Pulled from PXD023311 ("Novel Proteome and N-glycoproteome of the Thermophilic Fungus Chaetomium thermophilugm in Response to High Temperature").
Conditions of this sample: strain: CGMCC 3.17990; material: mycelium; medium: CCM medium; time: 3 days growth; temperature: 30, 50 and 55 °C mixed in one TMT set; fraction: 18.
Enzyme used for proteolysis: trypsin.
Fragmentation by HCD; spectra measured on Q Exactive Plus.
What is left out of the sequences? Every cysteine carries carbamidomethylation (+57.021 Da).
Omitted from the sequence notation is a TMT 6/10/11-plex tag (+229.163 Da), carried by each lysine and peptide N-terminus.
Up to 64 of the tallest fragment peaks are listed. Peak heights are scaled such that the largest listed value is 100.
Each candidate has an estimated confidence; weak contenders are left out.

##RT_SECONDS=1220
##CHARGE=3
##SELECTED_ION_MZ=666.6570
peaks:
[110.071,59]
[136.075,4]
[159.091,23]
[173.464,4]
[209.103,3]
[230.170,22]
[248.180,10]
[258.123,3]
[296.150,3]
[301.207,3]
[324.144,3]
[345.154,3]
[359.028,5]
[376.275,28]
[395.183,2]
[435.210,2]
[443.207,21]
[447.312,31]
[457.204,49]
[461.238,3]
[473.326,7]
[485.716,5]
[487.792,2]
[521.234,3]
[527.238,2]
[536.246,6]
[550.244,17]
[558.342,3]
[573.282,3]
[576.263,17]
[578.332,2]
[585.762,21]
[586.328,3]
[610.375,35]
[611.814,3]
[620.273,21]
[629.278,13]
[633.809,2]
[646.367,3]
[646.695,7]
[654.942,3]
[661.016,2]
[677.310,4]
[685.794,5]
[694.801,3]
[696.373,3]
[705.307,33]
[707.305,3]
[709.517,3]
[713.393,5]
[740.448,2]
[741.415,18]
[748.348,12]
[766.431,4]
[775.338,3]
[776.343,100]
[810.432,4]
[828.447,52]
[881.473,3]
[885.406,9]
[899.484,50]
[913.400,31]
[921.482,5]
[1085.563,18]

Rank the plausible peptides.
ACDEAHWASMYAK
Chance of being right: 99%

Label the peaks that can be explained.
y1+: 376.275
y2+: 447.312
y3+: 610.375
y4+: 741.415
y5+: 828.447
y6+: 899.484
y7+: 1085.563
y8++: 611.814
b1+: 301.207
b2+: 461.238
b3+: 576.263
b4+: 705.307
b5+: 776.343
b6+: 913.400
b6++: 457.204
b7++: 550.244
b8++: 585.762
b9++: 629.278
b10++: 694.801
y5-H2O+: 810.432
y6-H2O+: 881.473
b9-H2O++: 620.273
b10-H2O++: 685.794
a4+: 677.310
a5+: 748.348
a6+: 885.406
internal AH: 209.103
internal WA: 258.123
internal HW-CO: 296.150
internal HW: 324.144
internal WAS: 345.154
internal AHW: 395.183
H immonium: 110.071
Y immonium: 136.075
W immonium: 159.091
tag ion: 230.170

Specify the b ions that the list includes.
b1, b2, b3, b4, b5, b6, b7, b8, b9 and b10.

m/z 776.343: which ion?
m/z 776.343 is assigned as b5+, that is, the first 5 residues (ACDEA), charge 1+.